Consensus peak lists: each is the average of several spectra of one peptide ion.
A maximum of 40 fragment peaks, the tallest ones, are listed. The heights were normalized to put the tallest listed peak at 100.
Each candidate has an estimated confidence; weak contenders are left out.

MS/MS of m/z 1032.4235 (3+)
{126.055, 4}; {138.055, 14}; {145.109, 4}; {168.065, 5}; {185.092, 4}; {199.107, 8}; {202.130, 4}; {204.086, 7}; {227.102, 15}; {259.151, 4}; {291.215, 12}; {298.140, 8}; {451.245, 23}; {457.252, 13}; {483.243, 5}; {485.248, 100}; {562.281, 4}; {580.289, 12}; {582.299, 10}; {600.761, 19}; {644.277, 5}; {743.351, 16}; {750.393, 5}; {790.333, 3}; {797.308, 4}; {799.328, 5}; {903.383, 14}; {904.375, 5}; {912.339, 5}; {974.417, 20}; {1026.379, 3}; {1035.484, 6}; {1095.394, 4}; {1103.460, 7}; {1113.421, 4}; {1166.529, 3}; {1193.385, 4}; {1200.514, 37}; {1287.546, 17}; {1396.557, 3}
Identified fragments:
145.109 → intact tag
185.092 → int SP
199.107 → int PE-CO
202.130 → b1
227.102 → int PE
259.151 → b2
291.215 → y1
298.140 → int PEA
451.245 → y2
457.252 → a4
485.248 → b4
562.281 → y3-H2O
580.289 → y3
582.299 → b5
600.761 → y8^2+
644.277 → y9^2+
743.351 → y4
750.393 → b7
903.383 → y5
904.375 → y5 13C
974.417 → y6
1035.484 → b10-H3PO4
1103.460 → y7
1166.529 → b11-H3PO4
1200.514 → y8
1287.546 → y9
Plausible peptides:
1. [iTRAQ4plex]-GGPEPPASS[Phospho]EMDDNSLSPEAC[Carbamidomethyl]YEC[Carbamidomethyl]K[iTRAQ4plex] [0.50]
2. [iTRAQ4plex]-GGPEPPAS[Phospho]SEMDDNSLSPEAC[Carbamidomethyl]YEC[Carbamidomethyl]K[iTRAQ4plex] [0.50]
Positional isomers that this scan does not fully resolve.
Source protein: Fibrillin-1 (Fbn1, Q61554)
Protein positions: 2697-2721

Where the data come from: organism=Mus musculus. Fragmentation = HCD.